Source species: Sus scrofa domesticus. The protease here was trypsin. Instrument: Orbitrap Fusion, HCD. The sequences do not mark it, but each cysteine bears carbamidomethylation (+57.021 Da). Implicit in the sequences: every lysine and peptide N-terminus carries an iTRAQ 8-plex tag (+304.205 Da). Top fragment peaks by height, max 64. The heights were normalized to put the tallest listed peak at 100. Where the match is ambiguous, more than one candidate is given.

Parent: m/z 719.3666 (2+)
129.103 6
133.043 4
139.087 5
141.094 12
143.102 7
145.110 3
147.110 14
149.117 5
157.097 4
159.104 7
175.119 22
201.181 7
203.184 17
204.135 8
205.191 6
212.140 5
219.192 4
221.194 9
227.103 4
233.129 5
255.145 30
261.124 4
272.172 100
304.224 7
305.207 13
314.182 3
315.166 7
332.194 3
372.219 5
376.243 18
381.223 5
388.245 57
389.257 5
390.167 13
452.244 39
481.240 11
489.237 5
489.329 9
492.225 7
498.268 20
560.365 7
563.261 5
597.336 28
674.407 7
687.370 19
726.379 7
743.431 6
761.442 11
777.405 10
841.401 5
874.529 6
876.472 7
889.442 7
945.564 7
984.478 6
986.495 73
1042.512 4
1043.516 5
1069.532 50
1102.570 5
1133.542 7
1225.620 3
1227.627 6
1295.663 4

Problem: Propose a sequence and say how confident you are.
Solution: M(ox)PYEVPEPR
Certainty: 0.99

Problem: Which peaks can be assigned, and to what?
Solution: 175.119 y1; 227.103 internal PE; 233.129 internal PY-CO; 255.145 y2-NH3; 261.124 internal PY; 272.172 y2; 390.167 internal PYE; 452.244 b1; 481.240 y4-NH3; 489.237 internal PYEV; 498.268 y4; 597.336 y5; 687.370 p-CH4SO 2+; 726.379 y6; 777.405 b4-CH4SO; 841.401 b4; 876.472 b5-CH4SO; 889.442 y7; 986.495 y8; 1102.570 b7-CH4SO

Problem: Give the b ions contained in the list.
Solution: b1 and b4.